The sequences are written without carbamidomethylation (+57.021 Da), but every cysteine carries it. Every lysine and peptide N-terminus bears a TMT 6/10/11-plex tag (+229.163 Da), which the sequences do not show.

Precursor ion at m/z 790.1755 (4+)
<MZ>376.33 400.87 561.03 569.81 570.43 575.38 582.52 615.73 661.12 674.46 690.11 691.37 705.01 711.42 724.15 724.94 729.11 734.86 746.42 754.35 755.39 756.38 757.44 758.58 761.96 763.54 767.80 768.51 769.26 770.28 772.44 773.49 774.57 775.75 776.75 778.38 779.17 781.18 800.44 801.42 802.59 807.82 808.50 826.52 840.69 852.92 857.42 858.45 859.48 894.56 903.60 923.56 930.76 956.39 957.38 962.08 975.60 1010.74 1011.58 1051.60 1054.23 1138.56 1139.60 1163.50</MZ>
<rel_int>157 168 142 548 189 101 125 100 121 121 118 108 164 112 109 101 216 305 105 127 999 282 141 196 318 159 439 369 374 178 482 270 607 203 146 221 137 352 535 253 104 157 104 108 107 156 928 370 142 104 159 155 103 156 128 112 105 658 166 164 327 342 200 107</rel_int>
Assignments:
m/z 800.44: y7+
m/z 400.87: y7++
m/z 857.42: y8+ +G
m/z 956.39: y9+ +V
m/z 962.08: y19++
m/z 1010.74: y20++ +P
m/z 1054.23: y21++ +S
m/z 755.39: b6+
m/z 923.56: b8+ +PA
m/z 1051.60: b9+ +Q
m/z 1138.56: b10+ +S
m/z 756.38: b6+ isotope
m/z 801.42: y7+ isotope
m/z 858.45: y8+ isotope
m/z 1139.60: b10+ isotope
Suggested sequence: GLGGLQPAQSPPLSPEDSLGAVGPASLEQR (confidence 90%)
Monoisotopic mass: 3156.6618 Da
Error: +3.5 ppm
Share of listed intensity explained: 37%
Cleavages seen: 8 of 29
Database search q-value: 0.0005
Precursor neutral mass: 3156.673 Da
Order not shown by the fragments: G1-Q6, P7-A8, P12-A21, P24-R30

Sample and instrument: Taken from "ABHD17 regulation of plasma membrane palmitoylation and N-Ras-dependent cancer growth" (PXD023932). Organism of origin: Homo sapiens. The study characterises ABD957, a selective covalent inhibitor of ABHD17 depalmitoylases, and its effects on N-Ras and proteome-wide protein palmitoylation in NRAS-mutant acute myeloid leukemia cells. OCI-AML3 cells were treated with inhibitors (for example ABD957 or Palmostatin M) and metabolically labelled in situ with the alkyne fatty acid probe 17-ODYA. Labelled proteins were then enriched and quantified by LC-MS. The sample: strain: OCI-AML3; material: cells. The digesting enzyme was trypsin. Fragmentation type: CID. Low-resolution MS/MS; allow 0.5 m/z on fragment masses.